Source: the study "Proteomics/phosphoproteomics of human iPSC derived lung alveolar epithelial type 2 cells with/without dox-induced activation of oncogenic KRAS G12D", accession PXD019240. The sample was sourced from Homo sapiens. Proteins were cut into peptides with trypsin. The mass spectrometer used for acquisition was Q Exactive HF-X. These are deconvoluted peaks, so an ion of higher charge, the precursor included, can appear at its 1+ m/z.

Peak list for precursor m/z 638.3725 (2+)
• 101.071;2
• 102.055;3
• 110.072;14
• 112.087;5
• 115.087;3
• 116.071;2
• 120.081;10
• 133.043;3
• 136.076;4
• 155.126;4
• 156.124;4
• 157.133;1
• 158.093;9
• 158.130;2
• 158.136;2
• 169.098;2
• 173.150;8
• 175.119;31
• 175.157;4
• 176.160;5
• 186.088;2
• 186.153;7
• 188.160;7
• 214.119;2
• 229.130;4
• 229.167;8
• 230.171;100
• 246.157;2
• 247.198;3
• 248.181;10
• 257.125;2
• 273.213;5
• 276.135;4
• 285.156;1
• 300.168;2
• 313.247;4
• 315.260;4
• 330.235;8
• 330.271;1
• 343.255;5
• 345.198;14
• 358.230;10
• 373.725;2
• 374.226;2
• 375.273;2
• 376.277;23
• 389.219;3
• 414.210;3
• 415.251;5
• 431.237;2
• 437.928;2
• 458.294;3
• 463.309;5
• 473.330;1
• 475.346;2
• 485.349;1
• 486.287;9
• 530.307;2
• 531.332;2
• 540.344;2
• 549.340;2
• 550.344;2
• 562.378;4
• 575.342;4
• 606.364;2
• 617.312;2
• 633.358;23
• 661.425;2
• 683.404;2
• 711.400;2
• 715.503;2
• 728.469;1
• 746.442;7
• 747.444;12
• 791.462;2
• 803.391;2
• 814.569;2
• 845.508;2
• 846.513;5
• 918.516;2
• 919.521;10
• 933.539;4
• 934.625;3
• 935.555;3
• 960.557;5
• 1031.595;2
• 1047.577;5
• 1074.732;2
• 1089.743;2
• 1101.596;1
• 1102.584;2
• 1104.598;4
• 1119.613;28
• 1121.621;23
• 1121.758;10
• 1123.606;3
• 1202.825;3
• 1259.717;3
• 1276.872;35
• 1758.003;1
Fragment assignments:
| m/z | ion |
|---|---|
| 175.12 | y1+ +R |
| 246.16 | y2+ +A |
| 431.24 | y4+ +NA |
| 530.31 | y5+ +V |
| 918.52 | y9+ |
| 358.23 | b1+ +[TMT6plex]-Q |
| 415.25 | b2+ +G |
| 486.29 | b3+ +A |
| 633.36 | b4+ +F |
| 746.44 | b5+ +L |
| 845.51 | b6+ +V |
| 158.09 | y1-NH3+ |
| 229.13 | y2-NH3+ |
| 300.17 | y3-NH3+ |
| 414.21 | y4-NH3+ |
| 330.24 | a1+ |
| 458.29 | a3+ |
| 257.13 | internal-NAA |
| 276.14 | internal-GAF |
| 285.16 | internal-VNA |
| 389.22 | internal-GAFL |
| 101.07 | immonium Q |
| 112.09 | immonium R-NH3 |
| 120.08 | immonium F |
| 230.17 | whole tag |
What it could be:
1. [TMT6plex]-QGAFLVNAAR (secure)
Modifications: a TMT 6/10/11-plex tag on the N-terminus
Molecular formula: C54[13C]4H95N16[15N]O15
Precursor error: +0.5 ppm
Protein: C-terminal-binding protein 2 (CTBP2, P56545)
Taxon: Homo sapiens
Precursor neutral mass: 1274.730 Da
Residues the ladder does not order: N7-A8